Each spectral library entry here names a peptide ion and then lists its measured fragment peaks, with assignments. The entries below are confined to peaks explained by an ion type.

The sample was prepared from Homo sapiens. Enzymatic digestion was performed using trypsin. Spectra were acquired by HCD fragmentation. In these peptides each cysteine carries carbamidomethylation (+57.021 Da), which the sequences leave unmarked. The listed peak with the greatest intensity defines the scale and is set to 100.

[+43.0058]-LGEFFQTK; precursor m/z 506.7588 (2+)
101.072	9	immonium Q
102.055	14	immonium E
120.081	76	immonium F
129.103	100	a1
130.087	15	y1-NH3
147.113	28	y1
157.098	28	b1
187.072	10	GE internal
214.119	16	b2
248.161	19	y2
276.134	6	FQ internal
334.140	13	GEF internal
343.162	6	b3
358.209	9	y3-H2O
359.194	11	y3-NH3
376.220	13	y3
523.288	27	y4
670.357	30	y5
799.403	12	y6
838.406	8	y7-H2O
856.421	63	y7
Confidence: almost certain, 99%

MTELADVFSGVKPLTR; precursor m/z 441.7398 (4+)
104.054	7	immonium M
120.081	100	immonium F
175.119	14	y1
187.108	11	DV-CO internal
197.129	6	LT-H2O internal
215.086	13	b2-H2O
215.103	6	DV internal
215.140	6	LT internal
231.098	8	TE internal
233.096	8	b2
307.703	12	y5(2+)
344.128	16	b3-H2O
344.184	6	TEL internal
362.139	18	b3
385.748	15	y7(2+)
429.264	72	y8(2+)
475.223	10	b4
486.304	88	y4
493.794	7	y9-H2O(2+)
502.799	48	y9(2+)
609.847	8	y11(2+)
614.399	28	y5
661.286	12	b6
770.489	14	y7
857.521	12	y8
Confidence: almost certain, 99%

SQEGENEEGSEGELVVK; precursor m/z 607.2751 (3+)
187.071	9	EG internal
199.072	20	b2-NH3
216.098	47	b2
244.093	11	EN internal
246.181	31	y2
300.154	12	GEL internal
316.113	9	EGE internal
345.139	18	b3
345.251	18	y3
373.136	8	ENE internal
385.134	8	b4-NH3
399.223	8	GELV internal
430.156	9	EGEN internal
450.245	8	y9-H2O(2+)
458.334	17	y4
513.193	9	b5-H2O
514.176	11	b5-NH3
531.204	13	b5
628.221	9	b6-NH3
644.397	100	y6
645.246	14	b6
755.427	16	y7-H2O
757.259	13	b7-NH3
773.440	47	y7
774.289	29	b7
860.471	25	y8
899.485	16	y9-H2O
917.492	93	y9
1028.530	14	y10-H2O
1046.537	21	y10
Confidence: almost certain, 99%

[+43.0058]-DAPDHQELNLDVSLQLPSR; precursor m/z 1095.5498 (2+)
110.071	98	immonium H
359.204	76	y3
472.286	38	y4
579.218	37	b5
707.281	32	b6
800.465	41	y7
874.973	39	y15(2+)
875.476	48	y15(2+) iso1
899.532	100	y8
981.012	38	y17(2+)
1014.559	66	y9
1127.647	34	y10
1241.687	88	y11
1354.776	77	y12
1483.808	91	y13
1611.871	57	y14
Confidence: almost certain, 99%